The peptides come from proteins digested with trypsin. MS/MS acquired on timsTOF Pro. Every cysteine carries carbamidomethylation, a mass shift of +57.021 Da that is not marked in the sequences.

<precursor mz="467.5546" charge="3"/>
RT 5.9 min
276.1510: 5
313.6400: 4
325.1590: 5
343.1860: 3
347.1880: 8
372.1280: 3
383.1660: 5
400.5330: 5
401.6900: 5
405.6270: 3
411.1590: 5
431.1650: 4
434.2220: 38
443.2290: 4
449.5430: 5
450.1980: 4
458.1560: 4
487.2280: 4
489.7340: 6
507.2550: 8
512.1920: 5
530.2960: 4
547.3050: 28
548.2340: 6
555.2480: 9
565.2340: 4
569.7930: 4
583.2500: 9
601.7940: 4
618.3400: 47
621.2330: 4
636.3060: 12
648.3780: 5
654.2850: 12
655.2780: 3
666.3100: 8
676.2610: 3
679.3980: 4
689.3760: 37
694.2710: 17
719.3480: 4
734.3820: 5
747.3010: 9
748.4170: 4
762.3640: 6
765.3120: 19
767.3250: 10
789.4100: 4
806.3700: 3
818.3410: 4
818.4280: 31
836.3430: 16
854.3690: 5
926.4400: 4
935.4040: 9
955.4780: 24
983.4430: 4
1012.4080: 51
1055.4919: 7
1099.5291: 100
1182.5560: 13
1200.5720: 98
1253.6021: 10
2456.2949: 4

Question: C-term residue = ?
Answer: Lysine (K).

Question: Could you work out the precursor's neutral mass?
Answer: Neutral mass = 3 × (m/z − 1.00728) = 1399.642 Da.

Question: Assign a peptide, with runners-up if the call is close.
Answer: EATSGHEAALSAEK (prob. 0.99)

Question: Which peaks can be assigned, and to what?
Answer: y2 = 276.1510; y3 = 347.1880; b8-H2O++ = 383.1660; int SGHE = 411.1590; y4 = 434.2220; y5 = 547.3050; a6 = 555.2480; b6-H2O = 565.2340; b6 = 583.2500; y6 = 618.3400; y13++ = 636.3060; y7 = 689.3760; b7-H2O = 694.2710; b8-H2O = 765.3120; y8 = 818.4280; b9-H2O = 836.3430; b9 = 854.3690; y9 = 955.4780; y11 = 1099.5291; y12-H2O = 1182.5560; y12 = 1200.5720; y13-H2O = 1253.6021

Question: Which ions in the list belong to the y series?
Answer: y2, y3, y4, y5, y6, y7, y8, y9, y11, y12 and y13.

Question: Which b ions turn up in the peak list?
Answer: b6 and b9.